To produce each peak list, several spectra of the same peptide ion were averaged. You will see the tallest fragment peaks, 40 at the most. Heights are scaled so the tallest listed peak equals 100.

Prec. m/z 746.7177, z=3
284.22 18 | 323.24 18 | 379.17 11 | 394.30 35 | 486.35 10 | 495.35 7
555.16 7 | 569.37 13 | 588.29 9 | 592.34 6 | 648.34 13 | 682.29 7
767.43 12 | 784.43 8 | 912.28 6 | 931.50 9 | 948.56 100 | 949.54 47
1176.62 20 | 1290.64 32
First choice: SQSNLGITFNDLYEYVAGL(+6.02)K
Confidence: highly likely, 90%
Calculated mass: 2237.1311 Da; Share of listed intensity explained: 78%; Source protein: Glutamate--cysteine ligase (gshA, P0A6W9); Location: 245-264; Organism: Escherichia coli
Fragment annotation:
284.22 18 (unassigned) | 323.24 18 (y3) | 379.17 11 (unassigned) | 394.30 35 (y4) | 486.35 10 (unassigned) | 495.35 7 (unassigned)
555.16 7 (unassigned) | 569.37 13 (b6-H2O) | 588.29 9 (unassigned) | 592.34 6 (unassigned) | 648.34 13 (unassigned) | 682.29 7 (b7-H2O)
767.43 12 (y7-H2O) | 784.43 8 (b8-NH3) | 912.28 6 (unassigned) | 931.50 9 (b9-NH3 or y8-NH3) | 948.56 100 (y8) | 949.54 47 (y8 M+1)
1176.62 20 (y10) | 1290.64 32 (y11 or b12)

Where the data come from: The sample material stems from Escherichia coli. Spectra were acquired by HCD fragmentation. MS2 resolution: low (0.5 m/z tolerance).